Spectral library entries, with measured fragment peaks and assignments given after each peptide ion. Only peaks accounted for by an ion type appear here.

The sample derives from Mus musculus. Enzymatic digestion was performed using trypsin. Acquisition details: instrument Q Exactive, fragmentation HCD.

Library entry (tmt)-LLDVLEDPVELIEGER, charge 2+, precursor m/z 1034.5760
112.087 2 Imm-R-NH3
158.092 6 y1-NH3
169.134 8 internal PV-CO
175.119 23 y1
197.128 7 internal PV
215.139 2 internal LE-CO
227.175 2 internal LI
229.118 2 internal LD
230.170 79 intact tag
243.134 5 internal LE
315.259 27 a1
326.171 12 internal PVE
343.254 49 b1
344.156 2 y3-NH3
361.183 24 y3
428.344 5 a2
439.255 9 internal PVEL
441.198 2 internal EDPV
456.338 20 b2
490.227 3 y4
571.365 100 b3
603.309 2 y5
642.438 4 a4
670.433 24 b4
716.393 12 y6
755.520 2 a5
783.518 11 b5
912.561 10 b6
1023.545 2 y9-H2O
1024.532 2 y9-NH3
1027.587 29 b7
1041.557 68 y9
1156.587 3 y10
1157.588 3 y10 M+1
1285.629 2 y11
1352.752 2 b10
1398.712 3 y12
1399.718 4 y12 M+1
1497.783 4 y13
1498.782 5 y13 M+1
Estimated probability: 99%

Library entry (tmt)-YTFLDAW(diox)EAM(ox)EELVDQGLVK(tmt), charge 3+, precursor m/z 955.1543
102.055 3 Imm-E
120.081 3 Imm-F
215.103 2 internal VD
215.139 3 internal EL-CO
219.080 4 internal AM(ox)
230.170 30 intact tag
241.082 7 internal EE-H2O
243.134 3 internal EL
244.093 5 internal DQ
259.075 9 internal M(ox)E-H2O
259.092 9 internal EE
277.085 16 internal M(ox)E
290.113 3 internal AW(diox)
299.172 3 internal QGL
301.114 7 internal DQG
330.111 5 internal W(diox)E-H2O
348.120 13 internal W(diox)E
354.165 3 internal EEL-H2O
359.249 3 y1-NH3
372.176 3 internal EEL
376.276 100 y1
388.117 3 internal M(ox)EE-H2O
393.233 7 b1
406.127 9 internal M(ox)EE
419.156 5 internal AW(diox)E
475.344 63 y2
494.282 8 b2
534.182 3 internal DAW(diox)E
588.428 14 y3
613.356 3 a3
641.349 13 b3
645.449 38 y4
754.433 14 b4
756.484 8 y5-NH3
773.508 9 y5
869.460 28 b5
888.535 17 y6
940.498 19 b6
987.601 6 y7
1158.567 6 b7
1287.612 6 b8
1358.646 5 b9
1359.649 6 b9 M+1
Estimated probability: 90%